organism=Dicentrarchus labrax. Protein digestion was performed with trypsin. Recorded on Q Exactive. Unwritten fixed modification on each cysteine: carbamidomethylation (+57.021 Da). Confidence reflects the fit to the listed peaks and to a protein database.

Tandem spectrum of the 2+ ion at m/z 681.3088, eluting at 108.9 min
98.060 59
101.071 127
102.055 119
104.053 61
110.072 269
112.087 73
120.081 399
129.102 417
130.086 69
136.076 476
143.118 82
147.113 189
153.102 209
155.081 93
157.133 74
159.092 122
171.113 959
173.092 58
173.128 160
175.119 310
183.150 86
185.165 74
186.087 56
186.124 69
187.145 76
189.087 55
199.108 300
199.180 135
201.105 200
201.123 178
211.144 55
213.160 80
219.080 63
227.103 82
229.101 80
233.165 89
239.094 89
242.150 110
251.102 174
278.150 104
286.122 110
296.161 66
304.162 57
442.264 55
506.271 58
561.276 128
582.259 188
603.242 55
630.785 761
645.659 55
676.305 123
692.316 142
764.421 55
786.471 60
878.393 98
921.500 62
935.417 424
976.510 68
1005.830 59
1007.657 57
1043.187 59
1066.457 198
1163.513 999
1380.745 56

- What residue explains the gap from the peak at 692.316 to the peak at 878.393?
  The distance between the peaks is 186.077, which fits the residue mass of tryptophan (W), 186.079.

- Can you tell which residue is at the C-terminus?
  R, arginine.

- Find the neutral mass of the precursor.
  The calculation (m/z − 1.00728) × 2 returns 1360.603 Da.

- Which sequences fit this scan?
  TPPMGWMAWER - 0.99

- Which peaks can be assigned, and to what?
    1163.513 y9
  171.113 a2
  630.785 y10(2+)
  935.417 y7
  175.119 y1
  199.108 b2
  201.105 internal PM-CO
  1066.457 y8
  582.259 y9(2+)
  692.316 y5
  561.276 y4
  159.092 immonium W
  102.055 immonium E
  286.122 internal PMG
  278.150 b3-H2O
  878.393 y6
  229.101 internal PM
  112.087 immonium R-NH3
  296.161 b3
  104.053 immonium M
  304.162 y2
  603.242 internal PMGWM

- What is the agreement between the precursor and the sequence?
  Against the calculated m/z of 681.3101, the error is -1.9 ppm.